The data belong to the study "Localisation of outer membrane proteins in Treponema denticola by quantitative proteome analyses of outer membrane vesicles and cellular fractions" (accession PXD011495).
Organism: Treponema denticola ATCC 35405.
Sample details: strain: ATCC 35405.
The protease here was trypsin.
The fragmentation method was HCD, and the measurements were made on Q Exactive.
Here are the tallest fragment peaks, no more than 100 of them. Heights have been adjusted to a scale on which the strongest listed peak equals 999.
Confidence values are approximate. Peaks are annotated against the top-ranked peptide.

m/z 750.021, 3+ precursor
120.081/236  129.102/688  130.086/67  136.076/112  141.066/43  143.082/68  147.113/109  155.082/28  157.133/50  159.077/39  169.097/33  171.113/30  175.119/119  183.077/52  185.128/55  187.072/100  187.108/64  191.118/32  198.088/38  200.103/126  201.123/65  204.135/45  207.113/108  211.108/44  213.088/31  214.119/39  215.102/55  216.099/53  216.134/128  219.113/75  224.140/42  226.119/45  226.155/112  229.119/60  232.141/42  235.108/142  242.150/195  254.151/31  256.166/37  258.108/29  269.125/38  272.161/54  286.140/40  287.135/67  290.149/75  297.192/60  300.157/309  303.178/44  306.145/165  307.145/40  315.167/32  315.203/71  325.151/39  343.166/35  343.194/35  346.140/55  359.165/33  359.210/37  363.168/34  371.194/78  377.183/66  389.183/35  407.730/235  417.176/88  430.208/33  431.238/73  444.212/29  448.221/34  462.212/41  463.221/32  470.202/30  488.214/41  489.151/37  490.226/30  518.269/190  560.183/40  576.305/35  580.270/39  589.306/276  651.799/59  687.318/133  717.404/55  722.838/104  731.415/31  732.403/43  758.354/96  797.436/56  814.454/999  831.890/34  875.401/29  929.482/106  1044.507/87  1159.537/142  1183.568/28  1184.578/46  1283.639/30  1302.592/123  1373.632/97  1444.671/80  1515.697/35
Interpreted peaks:
- 120.081: imm. F
- 143.082: AA internal
- 157.133: IA-CO internal
- 159.077: a2
- 175.119: y1
- 185.128: IA internal
- 187.072: b2
- 187.108: AE[+14.0157]-CO internal
- 191.118: FA-CO internal
- 198.088: QS-H2O internal
- 200.103: AQ internal
- 201.123: DI-CO internal
- 207.113: SF-CO internal
- 213.088: DP internal
- 214.119: AAA internal
- 215.102: AE[+14.0157] internal
- 216.099: QS internal
- 219.113: FA internal
- 226.155: PK internal
- 229.119: DI internal
- 232.141: y2
- 235.108: SF internal
- 269.125: AQS-H2O internal
- 272.161: a3
- 286.140: AAE[+14.0157] internal
- 287.135: AQS internal
- 290.149: FAA internal
- 297.192: PKA internal
- 300.157: b3
- 303.178: y3
- 306.145: SFA internal
- 363.168: QSF internal
- 371.194: b4
- 377.183: SFAA internal
- 407.730: y9++
- 431.238: y5
- 518.269: y6
- 580.270: y12++
- 589.306: y7
- 651.799: y13++
- 687.318: y14++
- 717.404: y8
- 722.838: y15++
- 758.354: y16++
- 797.436: y9-NH3
- 814.454: y9
- 831.890: y17++
- 875.401: y18++
- 929.482: y10
- 1044.507: y11
- 1159.537: y12
- 1302.592: y13
- 1373.632: y14
- 1444.671: y15
- 1515.697: y16
Leading candidate: ADIAQSFAAAE[+14.0157]DDDPKASGAAGR (confidence 90%)
PTMs: methylation on E11
Monoisotopic mass: 2247.0404 Da
Bonds covered: 20 of 22
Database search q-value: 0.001
From protein: Cytoplasmic filament protein A (cfpA, Q73PF7)
Taxon: Treponema denticola
Order not fixed by the main ion series: A1-D2, G19-A20